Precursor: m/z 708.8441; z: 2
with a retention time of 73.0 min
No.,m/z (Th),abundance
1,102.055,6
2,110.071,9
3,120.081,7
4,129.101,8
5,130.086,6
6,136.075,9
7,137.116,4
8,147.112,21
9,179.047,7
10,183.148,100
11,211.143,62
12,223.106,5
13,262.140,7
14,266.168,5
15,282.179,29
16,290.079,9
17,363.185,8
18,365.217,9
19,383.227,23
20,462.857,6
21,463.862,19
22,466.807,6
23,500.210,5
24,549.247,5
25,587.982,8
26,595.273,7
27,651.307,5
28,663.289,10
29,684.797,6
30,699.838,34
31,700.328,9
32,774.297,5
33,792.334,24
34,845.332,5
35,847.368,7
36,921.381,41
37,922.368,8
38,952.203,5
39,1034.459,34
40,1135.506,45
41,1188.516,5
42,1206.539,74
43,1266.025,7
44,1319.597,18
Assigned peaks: 147.112 y1 +K; 262.140 y2 +D; 363.185 y3 +T; 549.247 y5 +GE; 663.289 y6 +N; 792.334 y7 +E; 921.381 y8 +E; 1034.459 y9 +L; 1135.506 y10 +T; 1206.539 y11 +A; 211.143 b2 +PL; 282.179 b3 +A; 383.227 b4 +T; 129.101 y1-H2O; 130.086 y1-NH3; 651.307 y12-H2O++; 365.217 b4-H2O; 183.148 a2; 699.838 p-H2O++; 700.328 p-NH3++; 102.055 imm(E)
Match: PLATLEENGETDK
Probability: 0.99
Lower-ranked matches: none
Explained intensity: 76% | Bonds covered: 10 of 12 | Taxon: Homo sapiens | Precursor neutral mass: 1415.674 Da | Residues the ladder does not order: P1-L2, G9-E10

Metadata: The sample derives from Homo sapiens. Conditions of this sample: material: colorectal tissue, microdissected cells (FFPE); clinical group: normal mucosa. Proteolysis: trypsin. The method of fragmentation was HCD.